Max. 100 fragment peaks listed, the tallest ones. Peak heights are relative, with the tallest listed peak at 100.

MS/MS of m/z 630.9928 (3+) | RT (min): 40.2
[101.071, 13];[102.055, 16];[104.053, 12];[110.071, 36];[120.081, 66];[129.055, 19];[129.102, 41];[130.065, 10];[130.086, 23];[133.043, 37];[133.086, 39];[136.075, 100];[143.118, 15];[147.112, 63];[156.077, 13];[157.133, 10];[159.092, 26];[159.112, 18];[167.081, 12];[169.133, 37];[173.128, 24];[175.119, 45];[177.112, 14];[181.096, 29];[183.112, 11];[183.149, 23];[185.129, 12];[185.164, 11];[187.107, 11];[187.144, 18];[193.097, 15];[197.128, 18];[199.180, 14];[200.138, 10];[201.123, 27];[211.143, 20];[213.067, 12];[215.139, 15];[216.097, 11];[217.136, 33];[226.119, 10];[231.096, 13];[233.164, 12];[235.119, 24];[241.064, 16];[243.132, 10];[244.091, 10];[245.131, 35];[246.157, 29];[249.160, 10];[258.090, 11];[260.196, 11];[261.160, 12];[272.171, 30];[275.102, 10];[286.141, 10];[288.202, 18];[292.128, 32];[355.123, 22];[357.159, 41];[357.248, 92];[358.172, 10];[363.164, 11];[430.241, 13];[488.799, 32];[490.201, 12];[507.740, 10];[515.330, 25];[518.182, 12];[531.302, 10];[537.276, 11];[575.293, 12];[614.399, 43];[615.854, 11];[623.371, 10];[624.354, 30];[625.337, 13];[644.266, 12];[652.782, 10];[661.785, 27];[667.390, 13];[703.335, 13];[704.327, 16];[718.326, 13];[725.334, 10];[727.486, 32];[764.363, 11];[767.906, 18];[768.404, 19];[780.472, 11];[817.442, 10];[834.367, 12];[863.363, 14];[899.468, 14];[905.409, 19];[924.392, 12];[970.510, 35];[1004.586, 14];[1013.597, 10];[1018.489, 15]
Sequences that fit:
#1 C(cam)PVTGEPHTLDDIVPIK (confidence 0.99)
Modifications: carbamidomethylation on C1
Elemental formula: C83H135N21O27S
Matched intensity: 25%
Bond coverage: 8 of 16
Precursor neutral mass: 1889.957 Da
Residues whose order the peaks leave open: C1-P2, T4-E6, P7-D12
Matched peaks: 147.112: y1+; 260.196: y2+; 357.248: y3+; 624.354: y11++; 767.906: y14++; 817.442: y15++; 258.090: b2+; 357.159: b3+; 644.266: b6+; 661.785: b12++; 718.326: b13++; 129.102: y1-H2O+; 130.086: y1-NH3+; 652.782: b12-H2O++; 133.043: a1+; 102.055: imm E; 110.071: imm H; 768.404: y14++ isotope

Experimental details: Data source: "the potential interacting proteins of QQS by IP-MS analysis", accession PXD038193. The sample comes from Arabidopsis thaliana. Anthers at flower stages 12-15 were collected; proteins were immunoprecipitated via the FLAG or GFP tag and analysed by LC-MS/MS on an LTQ instrument. Recorded for this sample: material: anthers; time: flower stage 12-15; genotype: wild type; extract: anti-FLAG immunoprecipitation. Digested with trypsin. Spectra were recorded on LTQ using HCD fragmentation.